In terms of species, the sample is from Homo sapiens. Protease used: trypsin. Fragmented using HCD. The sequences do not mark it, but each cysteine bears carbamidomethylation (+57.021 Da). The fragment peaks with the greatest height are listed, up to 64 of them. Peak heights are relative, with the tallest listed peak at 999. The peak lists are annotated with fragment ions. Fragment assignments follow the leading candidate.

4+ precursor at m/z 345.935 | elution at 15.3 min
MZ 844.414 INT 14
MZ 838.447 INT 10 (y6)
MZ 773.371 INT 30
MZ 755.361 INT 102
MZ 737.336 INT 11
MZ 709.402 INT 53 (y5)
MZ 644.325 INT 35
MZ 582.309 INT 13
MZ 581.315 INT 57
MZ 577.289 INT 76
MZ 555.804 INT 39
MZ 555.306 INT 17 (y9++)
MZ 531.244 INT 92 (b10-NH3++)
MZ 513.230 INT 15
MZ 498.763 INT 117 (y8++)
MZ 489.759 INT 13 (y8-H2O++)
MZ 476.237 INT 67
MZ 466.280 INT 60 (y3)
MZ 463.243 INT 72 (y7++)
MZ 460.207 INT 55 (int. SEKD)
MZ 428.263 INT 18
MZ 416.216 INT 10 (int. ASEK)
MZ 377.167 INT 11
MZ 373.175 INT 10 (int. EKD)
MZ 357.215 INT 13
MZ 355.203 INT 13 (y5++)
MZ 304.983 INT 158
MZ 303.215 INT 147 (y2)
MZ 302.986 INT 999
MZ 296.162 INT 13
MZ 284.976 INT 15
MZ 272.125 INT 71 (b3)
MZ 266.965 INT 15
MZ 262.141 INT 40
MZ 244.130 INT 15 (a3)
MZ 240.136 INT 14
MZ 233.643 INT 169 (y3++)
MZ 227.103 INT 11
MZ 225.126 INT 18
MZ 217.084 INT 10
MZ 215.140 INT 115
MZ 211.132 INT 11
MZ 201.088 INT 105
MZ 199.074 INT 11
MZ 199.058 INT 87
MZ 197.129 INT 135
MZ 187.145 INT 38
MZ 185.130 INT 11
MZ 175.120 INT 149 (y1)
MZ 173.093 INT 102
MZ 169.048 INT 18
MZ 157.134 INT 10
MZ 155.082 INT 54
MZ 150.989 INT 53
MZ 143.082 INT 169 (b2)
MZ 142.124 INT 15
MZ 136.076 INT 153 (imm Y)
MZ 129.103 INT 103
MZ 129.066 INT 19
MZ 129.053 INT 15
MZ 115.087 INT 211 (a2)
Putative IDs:
#1 AAEIASEKDYKR [99%]
PTMs: none
Chemical formula: C59H97N17O21
Share of listed intensity explained: 37%
Source protein: Nebulette (NEBL, O76041)
Measured neutral mass: 1379.711 Da
Order not shown by the fragments: K8-D9